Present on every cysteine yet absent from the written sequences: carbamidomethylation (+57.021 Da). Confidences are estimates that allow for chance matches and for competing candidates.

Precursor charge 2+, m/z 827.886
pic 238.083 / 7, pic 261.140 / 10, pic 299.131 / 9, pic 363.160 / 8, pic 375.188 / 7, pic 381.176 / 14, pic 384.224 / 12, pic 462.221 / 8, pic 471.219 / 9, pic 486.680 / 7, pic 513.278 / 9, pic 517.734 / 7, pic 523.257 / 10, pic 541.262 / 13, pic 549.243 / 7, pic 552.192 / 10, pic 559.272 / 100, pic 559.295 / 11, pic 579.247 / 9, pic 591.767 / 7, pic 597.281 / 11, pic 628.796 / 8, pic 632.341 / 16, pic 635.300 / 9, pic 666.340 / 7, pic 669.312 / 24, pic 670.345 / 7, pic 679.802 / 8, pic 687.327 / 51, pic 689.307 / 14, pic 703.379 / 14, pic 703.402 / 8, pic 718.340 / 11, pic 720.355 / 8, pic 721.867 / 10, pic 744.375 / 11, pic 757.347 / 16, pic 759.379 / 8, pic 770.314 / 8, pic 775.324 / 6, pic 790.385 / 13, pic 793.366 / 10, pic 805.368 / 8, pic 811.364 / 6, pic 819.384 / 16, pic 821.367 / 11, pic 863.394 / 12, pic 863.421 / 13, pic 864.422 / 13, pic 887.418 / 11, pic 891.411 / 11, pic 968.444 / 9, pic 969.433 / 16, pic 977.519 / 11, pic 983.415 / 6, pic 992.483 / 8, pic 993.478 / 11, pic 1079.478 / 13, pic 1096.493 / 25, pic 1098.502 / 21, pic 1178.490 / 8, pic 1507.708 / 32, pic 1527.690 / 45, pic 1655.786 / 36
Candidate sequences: {"VLDDGYTGFQPSNLE": "99%"}
Theoretical neutral mass: 1653.7522 Da | Share of listed intensity explained: 38% | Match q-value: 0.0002 | Precursor neutral mass: 1653.757 Da | Termini: one end was not made by the enzyme | Order not shown by the fragments: V1-Y6
Fragment ions: [(261.140, "y(2)"), (375.188, "y(3)"), (462.221, "y(4)"), (541.262, "y(5)-18"), (559.272, "y(5)"), (669.312, "y(6)-18"), (687.327, "y(6)"), (819.384, "p-17^2"), (821.367, "b(8)"), (891.411, "y(8)"), (968.444, "b(9)"), (992.483, "y(9)"), (1079.478, "b(10)-17"), (1096.493, "b(10)"), (1507.708, "b(14)")]

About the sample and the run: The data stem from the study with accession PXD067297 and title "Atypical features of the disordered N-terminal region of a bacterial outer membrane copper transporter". In terms of species, the sample is from Caulobacter vibrioides NA1000. Recorded for this sample: strain: NA1000; medium: PYE. Protein digestion was performed with trypsin. The experiment used timsTOF Pro as its mass spectrometer.